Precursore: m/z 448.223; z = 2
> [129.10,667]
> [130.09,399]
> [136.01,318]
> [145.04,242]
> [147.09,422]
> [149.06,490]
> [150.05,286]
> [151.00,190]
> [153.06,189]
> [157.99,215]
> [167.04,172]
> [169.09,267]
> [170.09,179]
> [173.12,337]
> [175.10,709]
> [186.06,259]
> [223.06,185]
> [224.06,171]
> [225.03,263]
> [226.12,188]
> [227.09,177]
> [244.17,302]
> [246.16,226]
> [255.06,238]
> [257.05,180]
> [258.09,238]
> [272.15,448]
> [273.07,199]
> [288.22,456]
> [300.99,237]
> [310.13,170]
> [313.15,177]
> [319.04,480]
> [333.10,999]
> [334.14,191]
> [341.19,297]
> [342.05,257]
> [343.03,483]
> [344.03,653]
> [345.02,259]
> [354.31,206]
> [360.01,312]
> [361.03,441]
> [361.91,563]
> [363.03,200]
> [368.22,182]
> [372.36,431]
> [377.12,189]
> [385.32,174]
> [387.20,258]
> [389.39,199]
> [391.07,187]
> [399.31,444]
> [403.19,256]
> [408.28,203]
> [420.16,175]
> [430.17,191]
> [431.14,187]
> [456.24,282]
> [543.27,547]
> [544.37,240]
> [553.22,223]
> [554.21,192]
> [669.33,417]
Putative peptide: KGS(ph)LPGTR
Confidence: 65%
Alternatives: KGS(ph)PGLTR (35%)
Neutral mass: 894.431 Da
Labelled peaks (top candidate): 333.10 -> y3, 175.10 -> y1, 543.27 -> y5, 272.15 -> y5^2, 399.31 -> parent-98^2, 669.33 -> y7-98, 169.09 -> b2-17, 186.06 -> b2, 544.37 -> y5 iso1, 255.06 -> b3-98, 258.09 -> y2-18, 157.99 -> a2 or y1-17, 430.17 -> y4, 368.22 -> b4-98

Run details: Sample from Mus musculus. MS/MS acquired on Orbitrap Fusion Lumos. Fragment tolerance: 0.5 m/z.